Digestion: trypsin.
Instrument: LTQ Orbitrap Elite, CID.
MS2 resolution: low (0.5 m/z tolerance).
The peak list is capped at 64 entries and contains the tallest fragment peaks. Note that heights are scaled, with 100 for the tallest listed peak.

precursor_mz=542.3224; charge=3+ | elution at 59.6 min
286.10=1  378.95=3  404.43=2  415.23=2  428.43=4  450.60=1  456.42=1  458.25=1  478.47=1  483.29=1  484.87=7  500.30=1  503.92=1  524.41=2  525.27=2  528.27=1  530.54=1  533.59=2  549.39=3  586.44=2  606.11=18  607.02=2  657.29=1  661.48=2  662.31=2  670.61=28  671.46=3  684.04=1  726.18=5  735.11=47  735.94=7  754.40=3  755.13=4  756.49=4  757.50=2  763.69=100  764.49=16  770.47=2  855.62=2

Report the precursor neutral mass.
Computed: 1623.945 Da. Method: (m/z − 1.00728) × 3.

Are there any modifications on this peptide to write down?
No, nothing to report.

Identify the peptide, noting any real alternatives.
VGEEIEIVGLKPTLK (near certain)

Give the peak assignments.
378.95 (y7²⁺); 404.43 (y11³⁺); 415.23 (b4); 428.43 (y8²⁺); 484.87 (y9²⁺); 549.39 (y10²⁺); 606.11 (y11²⁺); 670.61 (y12²⁺); 735.11 (y13²⁺); 756.49 (y7); 757.50 (y7 iso1); 763.69 (y14²⁺); 770.47 (b7)

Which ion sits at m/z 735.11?
m/z 735.11 is identified as y13²⁺, representing the last 13 residues (EEIEIVGLKPTLK), charge 2+.